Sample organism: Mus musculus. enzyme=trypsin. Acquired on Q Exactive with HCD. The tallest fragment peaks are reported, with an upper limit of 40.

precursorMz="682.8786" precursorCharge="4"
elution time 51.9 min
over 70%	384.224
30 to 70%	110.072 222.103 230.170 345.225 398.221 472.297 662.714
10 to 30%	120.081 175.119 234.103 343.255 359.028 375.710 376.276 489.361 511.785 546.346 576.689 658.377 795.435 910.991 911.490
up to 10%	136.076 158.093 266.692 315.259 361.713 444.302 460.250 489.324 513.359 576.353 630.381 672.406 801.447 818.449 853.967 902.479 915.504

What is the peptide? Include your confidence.
* (tmt)-IEWHLNAFNTK(tmt)DEVIDAVR, probability 99%

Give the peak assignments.
230.170 = tag ion; 472.297 = b2; 110.072 = H immonium; 345.225 = y3; 398.221 = b4^2+; 120.081 = F immonium; 175.119 = y1; 658.377 = b3; 911.490 = y14^2+ M+1; 343.255 = b1; 511.785 = b6^2+; 910.991 = y14^2+; 795.435 = b4; 315.259 = a1; 630.381 = a3; 801.447 = y7; 444.302 = a2; 853.967 = y13^2+; 818.449 = y12^2+; 158.093 = y1-NH3; 460.250 = y4; 672.406 = y6; 902.479 = y14-NH3^2+

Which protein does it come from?
Collagen alpha-1(XIV) chain (Col14a1, Q80X19), residues 209 to 227.

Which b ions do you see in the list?
b1, b2, b3, b4 and b6.

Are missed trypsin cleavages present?
1 left uncut: after K11.

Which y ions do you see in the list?
y1, y3, y4, y6, y7, y12, y13 and y14.